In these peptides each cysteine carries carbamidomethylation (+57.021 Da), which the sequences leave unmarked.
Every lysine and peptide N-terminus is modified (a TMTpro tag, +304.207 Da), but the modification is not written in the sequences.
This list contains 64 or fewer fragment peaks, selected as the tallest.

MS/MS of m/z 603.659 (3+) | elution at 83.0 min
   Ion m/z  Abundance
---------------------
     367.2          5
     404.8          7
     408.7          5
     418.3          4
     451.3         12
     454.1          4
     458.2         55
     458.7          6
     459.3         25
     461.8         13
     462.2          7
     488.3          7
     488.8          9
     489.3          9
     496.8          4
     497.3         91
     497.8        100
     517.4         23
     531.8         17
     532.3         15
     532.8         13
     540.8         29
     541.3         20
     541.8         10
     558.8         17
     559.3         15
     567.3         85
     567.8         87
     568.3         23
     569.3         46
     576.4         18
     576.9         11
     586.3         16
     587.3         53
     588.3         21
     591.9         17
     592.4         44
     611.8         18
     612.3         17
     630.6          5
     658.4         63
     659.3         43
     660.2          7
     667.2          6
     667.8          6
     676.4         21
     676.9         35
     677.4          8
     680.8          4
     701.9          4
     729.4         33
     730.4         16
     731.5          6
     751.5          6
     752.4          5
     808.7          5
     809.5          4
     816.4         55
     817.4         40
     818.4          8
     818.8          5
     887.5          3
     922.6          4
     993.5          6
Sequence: LVSFGNASAAEPWR, 99%
Modifications: only the fixed ones; Elemental formula: C76[13C]7H126N20[15N]2O23; Monoisotopic mass: 1807.9542 Da; Backbone bonds with an ion: 9 of 13; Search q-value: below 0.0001; Protein's organism: Streptomyces formicae; Residues the ladder does not order: S3-F4, G5-N6, P12-R14
What each peak is: y7^2 = 408.7, b1 = 418.3, y3 = 458.2, b7-H2O^2 = 488.3, a2 = 489.3, b7^2 = 497.3, b2 = 517.4, b8-H2O^2 = 531.8, b8^2 = 540.8, b9-H2O^2 = 567.3, b9^2 or a3 = 576.4, b3-H2O = 586.3, y4 = 587.3, y4 13C = 588.3, b10^2 = 611.8, y5 = 658.4, b11^2 = 676.4, y6 = 729.4, y6 13C = 730.4, b4 = 751.5, y7 = 816.4, y8 = 887.5, b6 = 922.6, b7 = 993.5

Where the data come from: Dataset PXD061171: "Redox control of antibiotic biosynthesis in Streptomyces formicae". Organism of origin: Streptomyces formicae. Recorded for this sample: material: whole-cell biomass; medium: SFM agar; time: 5 days growth. Digestion was done with trypsin. Recorded with CID fragmentation (instrument: Orbitrap Eclipse). Fragment m/z values are accurate only to about 0.5.